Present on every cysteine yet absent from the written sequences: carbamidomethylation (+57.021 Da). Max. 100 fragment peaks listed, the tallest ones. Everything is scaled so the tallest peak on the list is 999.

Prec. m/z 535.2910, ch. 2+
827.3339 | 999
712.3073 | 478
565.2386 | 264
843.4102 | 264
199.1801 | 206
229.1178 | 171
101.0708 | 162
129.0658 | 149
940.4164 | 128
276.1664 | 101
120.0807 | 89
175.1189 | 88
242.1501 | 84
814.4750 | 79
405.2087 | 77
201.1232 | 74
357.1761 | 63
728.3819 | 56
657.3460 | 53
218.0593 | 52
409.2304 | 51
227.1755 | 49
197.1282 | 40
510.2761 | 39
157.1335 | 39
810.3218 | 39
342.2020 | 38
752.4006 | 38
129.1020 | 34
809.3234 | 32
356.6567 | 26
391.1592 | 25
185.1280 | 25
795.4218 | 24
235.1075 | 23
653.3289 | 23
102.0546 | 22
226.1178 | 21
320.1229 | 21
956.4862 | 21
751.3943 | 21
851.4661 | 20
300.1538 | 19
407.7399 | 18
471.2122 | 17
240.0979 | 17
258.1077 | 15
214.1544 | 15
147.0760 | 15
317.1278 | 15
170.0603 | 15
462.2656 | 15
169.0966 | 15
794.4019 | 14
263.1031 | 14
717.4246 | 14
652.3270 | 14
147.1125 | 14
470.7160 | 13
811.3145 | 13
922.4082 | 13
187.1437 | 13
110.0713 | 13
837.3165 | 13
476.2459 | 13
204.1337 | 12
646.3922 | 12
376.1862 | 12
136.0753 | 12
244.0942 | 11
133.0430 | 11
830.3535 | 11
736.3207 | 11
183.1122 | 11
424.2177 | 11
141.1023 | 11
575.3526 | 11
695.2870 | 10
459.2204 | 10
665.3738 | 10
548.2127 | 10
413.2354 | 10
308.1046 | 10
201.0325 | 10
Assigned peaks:
175.1189  y1
409.2304  y3
510.2761  y4
657.3460  y5
728.3819  y6
843.4102  y7
956.4862  y8
227.1755  b2
342.2020  b3
413.2354  b4
199.1801  a2
300.1538  IDA internal
110.0713  H immonium
120.0807  F immonium
Peptide candidates:
1. LIDAFTPHR (prob. 0.99)
Molecular formula: C49H76N14O13; Mass error: -3.9 ppm; Share of listed intensity explained: 21%; Bond coverage: 7 of 8; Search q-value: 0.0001; Precursor neutral mass: 1068.567 Da; Order not shown by the fragments: P7-H8
Probable second peptide in the scan: GAIDFCETR/2 at m/z 534.74, with b2 129.0658, b3 242.1501, y2 276.1664, b4 357.1761, y3 405.2087, y4 565.2386, y5 712.3073, y6 827.3339, y7 940.4164

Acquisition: Digestion of the proteins employed trypsin. MS instrument: Orbitrap Exploris 480 | fragmentation: HCD.